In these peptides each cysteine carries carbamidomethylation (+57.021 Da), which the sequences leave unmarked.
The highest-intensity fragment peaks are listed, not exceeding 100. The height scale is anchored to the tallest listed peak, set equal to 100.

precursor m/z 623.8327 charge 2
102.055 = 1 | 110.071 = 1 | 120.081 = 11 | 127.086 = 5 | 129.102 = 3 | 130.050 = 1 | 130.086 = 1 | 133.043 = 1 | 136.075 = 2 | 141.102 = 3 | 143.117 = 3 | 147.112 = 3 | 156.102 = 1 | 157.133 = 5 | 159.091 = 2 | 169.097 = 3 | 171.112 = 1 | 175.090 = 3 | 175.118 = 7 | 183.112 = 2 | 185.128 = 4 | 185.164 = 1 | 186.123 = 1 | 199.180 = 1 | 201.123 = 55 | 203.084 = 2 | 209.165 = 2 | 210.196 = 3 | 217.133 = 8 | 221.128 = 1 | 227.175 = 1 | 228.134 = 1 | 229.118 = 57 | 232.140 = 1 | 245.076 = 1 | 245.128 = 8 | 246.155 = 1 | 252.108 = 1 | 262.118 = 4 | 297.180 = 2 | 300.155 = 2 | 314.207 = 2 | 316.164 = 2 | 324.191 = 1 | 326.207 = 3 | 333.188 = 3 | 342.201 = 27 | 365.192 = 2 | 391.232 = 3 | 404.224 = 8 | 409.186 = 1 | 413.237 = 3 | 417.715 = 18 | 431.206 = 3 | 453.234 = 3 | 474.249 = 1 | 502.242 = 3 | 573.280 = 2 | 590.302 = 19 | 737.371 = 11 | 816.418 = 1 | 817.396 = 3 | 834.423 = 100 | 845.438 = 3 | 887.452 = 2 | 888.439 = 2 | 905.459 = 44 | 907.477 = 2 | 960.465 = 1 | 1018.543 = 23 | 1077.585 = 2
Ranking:
1. DIIAPFWASAR - very high
Mods: none
Elemental formula: C59H87N15O15
Error: +0.2 ppm
Share of listed intensity explained: 86%
Bonds covered: 9 of 10
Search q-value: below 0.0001
Source protein: Mucin-like protein (LOC116296139, A0A6P8I5C5)
Observed mass: 1245.651 Da
Order taken from the database: D1-I2
Marked peaks: {"y1": 175.118, "y2": 246.155, "y3": 333.188, "y4": 404.224, "y5": 590.302, "y6": 737.371, "y7": 834.423, "y7++": 417.715, "y8": 905.459, "y8++": 453.234, "y9": 1018.543, "b2": 229.118, "b3": 342.201, "b4": 413.237, "y3-NH3": 316.164, "y5-NH3": 573.280, "y7-H2O": 816.418, "y7-NH3": 817.396, "y8-H2O": 887.452, "y8-NH3": 888.439, "b3-H2O": 324.191, "a2": 201.123, "a3": 314.207, "int(AP-CO)": 141.102, "int(IA-CO)": 157.133, "int(AP)": 169.097, "int(IA)": 185.128, "int(II-CO)": 199.180, "int(PF-CO)": 217.133, "int(II)": 227.175, "int(PF)": 245.128, "int(PFW)": 431.206, "int(APFW)": 502.242, "F immonium": 120.081, "W immonium": 159.091}

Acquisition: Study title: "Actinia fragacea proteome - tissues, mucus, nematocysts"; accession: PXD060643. The sample was prepared from Actinia fragacea. Digestion of the proteins employed trypsin. MS/MS acquired on Q Exactive HF.